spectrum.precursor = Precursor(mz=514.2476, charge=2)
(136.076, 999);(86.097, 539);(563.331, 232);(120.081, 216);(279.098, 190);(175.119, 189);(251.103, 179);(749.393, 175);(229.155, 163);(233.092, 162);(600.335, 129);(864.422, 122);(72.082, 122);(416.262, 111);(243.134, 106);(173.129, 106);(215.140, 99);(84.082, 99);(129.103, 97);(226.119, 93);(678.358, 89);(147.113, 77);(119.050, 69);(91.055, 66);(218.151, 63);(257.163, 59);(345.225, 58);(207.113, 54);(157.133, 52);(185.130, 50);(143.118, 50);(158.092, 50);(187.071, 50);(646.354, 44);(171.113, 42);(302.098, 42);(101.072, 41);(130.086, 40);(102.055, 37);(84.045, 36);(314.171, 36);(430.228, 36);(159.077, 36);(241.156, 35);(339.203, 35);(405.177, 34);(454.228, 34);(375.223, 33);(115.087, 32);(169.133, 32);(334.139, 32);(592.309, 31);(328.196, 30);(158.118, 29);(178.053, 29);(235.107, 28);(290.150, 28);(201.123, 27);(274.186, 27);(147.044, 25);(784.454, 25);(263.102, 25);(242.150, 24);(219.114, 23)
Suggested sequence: YDADFAAVR - 0.99
PTMs: none; Elemental formula: C46H66N12O15; Calculated mass: 1026.4771 Da; Bonds covered: 8 of 8; Taxon: Mycolicibacterium smegmatis; Residues the ladder does not order: none
Interpreted peaks:
72.082: immonium V
120.081: immonium F
136.076: immonium Y
143.118: int(AV-CO)
158.092: y1-NH3
159.077: int(DA-CO)
171.113: int(AV)
175.119: y1
187.071: int(DA)
219.114: int(FA)
235.107: int(DF-CO)
242.150: int(AAV)
251.103: a2
257.163: y2-NH3
263.102: int(DF)
274.186: y2
279.098: b2
290.150: int(FAA)
302.098: int(DAD)
328.196: y3-NH3
334.139: int(ADF)
345.225: y3
405.177: int(ADFA)
416.262: y4
563.331: y5
678.358: y6
749.393: y7
864.422: y8
Probable co-eluting peptide: IEAIPQIDK (2+), giving y1 147.113, b2 243.134, b3 314.171, y3 375.223, y5 600.335, y7 784.454

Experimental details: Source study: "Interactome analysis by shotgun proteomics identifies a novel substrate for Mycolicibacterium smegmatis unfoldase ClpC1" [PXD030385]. Sample organism: Mycolicibacterium smegmatis MC2 155. Conditions of this sample: strain: MC2155; treatment: anti-FLAG co-immunoprecipitation. Enzyme: trypsin. The data come from Q Exactive.